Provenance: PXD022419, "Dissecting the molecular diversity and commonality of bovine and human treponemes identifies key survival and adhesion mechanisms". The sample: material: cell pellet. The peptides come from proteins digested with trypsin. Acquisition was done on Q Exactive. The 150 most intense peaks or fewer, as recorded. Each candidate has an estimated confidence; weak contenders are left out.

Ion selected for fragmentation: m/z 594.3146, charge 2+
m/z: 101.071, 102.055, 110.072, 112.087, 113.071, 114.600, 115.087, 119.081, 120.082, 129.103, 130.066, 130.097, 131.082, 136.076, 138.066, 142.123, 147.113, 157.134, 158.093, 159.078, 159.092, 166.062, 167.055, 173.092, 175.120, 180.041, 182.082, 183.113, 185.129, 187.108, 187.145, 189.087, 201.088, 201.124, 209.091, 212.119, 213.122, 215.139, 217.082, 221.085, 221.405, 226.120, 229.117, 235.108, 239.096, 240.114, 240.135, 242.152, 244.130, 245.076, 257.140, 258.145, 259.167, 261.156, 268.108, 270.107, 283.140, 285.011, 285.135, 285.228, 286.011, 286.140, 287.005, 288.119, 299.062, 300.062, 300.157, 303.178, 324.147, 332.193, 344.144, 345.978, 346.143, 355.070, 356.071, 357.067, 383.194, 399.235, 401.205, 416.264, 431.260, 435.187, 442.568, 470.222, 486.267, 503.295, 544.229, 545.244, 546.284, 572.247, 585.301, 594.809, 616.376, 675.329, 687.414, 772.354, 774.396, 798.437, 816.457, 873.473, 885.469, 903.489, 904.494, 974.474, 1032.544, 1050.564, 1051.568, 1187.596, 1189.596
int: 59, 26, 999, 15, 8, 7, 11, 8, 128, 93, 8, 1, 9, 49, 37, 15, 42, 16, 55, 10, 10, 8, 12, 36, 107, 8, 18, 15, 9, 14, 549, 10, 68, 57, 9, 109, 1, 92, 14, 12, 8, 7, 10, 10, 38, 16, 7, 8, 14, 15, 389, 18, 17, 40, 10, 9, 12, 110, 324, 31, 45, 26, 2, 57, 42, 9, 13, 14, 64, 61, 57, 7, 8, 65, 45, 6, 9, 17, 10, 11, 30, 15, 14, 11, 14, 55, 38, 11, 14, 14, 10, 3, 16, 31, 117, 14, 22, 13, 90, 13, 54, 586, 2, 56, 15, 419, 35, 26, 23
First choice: HFSEAISLGAR - 99%
Molecular formula: C52H82N16O16 | Calculated monoisotopic mass: 1186.6095 Da | Precursor mass error: +4.4 ppm
Fragment assignments:
  102.055 Imm-E
  110.072 Imm-H
  112.087 Imm-R-NH3
  120.082 Imm-F
  157.134 internal-AI-CO
  158.093 y1-NH3
  173.092 internal-EA-CO
  175.120 y1
  183.113 internal-IS-H2O
  185.129 internal-AI
  189.087 internal-SE-CO
  201.088 internal-EA
  201.124 internal-IS
  217.082 internal-SE
  235.108 internal-FS
  240.135 internal-SLG-H2O
  242.152 internal-LGA
  257.140 a2
  258.145 internal-SLG
  270.107 internal-SEA-H2O
  285.135 b2
  286.140 b2 M+1
  288.119 internal-SEA
  303.178 y3
  399.235 y4-NH3
  401.205 internal-SEAI
  416.264 y4
  435.187 internal-FSEA
  486.267 y5-NH3
  503.295 y5
  572.247 b5
  585.301 parent-H2O++
  616.376 y6
  687.414 y7
  772.354 b7
  798.437 y8-H2O
  816.457 y8
  885.469 y9-H2O
  903.489 y9
  904.494 y9 M+1
  1032.544 y10-H2O
  1050.564 y10
  1051.568 y10 M+1
Likely also present: TIAEVEDVANK, 2+, precursor 594.81. Ions: y1 147.113, b2 215.139, y2 261.156, y3 332.193, y4 431.260, y6 675.329, y7 774.396, y9 974.474